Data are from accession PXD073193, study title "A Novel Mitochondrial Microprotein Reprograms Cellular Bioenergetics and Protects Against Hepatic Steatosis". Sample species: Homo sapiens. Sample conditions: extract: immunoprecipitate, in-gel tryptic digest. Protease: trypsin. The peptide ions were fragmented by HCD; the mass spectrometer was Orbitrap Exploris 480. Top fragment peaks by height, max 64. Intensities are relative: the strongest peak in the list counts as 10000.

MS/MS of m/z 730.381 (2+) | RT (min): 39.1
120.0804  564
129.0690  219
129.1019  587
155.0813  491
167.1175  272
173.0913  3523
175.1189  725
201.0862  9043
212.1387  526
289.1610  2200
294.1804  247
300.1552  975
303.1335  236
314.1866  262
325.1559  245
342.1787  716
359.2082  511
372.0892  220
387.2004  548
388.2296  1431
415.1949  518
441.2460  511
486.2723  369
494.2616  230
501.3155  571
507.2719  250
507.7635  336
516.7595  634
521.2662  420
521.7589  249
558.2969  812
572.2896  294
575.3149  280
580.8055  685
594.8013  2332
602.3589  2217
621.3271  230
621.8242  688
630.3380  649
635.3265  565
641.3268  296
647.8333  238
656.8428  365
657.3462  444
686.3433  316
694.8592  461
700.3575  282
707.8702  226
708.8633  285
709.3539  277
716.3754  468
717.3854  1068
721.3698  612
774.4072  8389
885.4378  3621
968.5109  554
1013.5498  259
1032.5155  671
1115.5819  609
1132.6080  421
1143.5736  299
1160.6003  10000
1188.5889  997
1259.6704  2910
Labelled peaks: 175.1189: y_1 +R, 289.1610: y_2 +N, 388.2296: y_3 +V, 501.3155: y_4 +L, 602.3589: y_5 +T, 717.3854: y_6 +D, 774.4072: y_7 +G, 885.4378: y_8 +E[-18.0106], 1032.5155: y_9 +F, 516.7595: y_9 2+, 1160.6003: y_10 +K, 580.8055: y_10 2+, 1259.6704: y_11 +V, 630.3380: y_11 2+, 694.8592: y_12 2+ +E, 201.0862: b_2 +AE, 300.1552: b_3 +V, 575.3149: b_5 +KF, 686.3433: b_6 +E[-18.0106], 700.3575: y_6-NH3, 1143.5736: y_10-NH3, 572.2896: y_10-NH3 2+, 621.3271: y_11-H2O 2+, 621.8242: y_11-NH3 2+, 173.0913: a_2, 721.3698: precursor-H2O 2+, 387.2004: KFE[-18.0106] internal, 486.2723: VKFE[-18.0106] internal, 120.0804: immonium F
Rank 1: AEVKFE[-18.0106]GDTLVNR
How sure: fairly high
Mods: dehydration on E6 | Formula: C64H102N18O21 | Calculated mass: 1458.7467 Da | Intensity explained: 77% | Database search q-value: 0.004 | Protein match: Green fluorescent protein (GFP, P42212) | Position in protein: 110-122 | Taxon: Aequorea victoria | Measured neutral mass: 1458.747 Da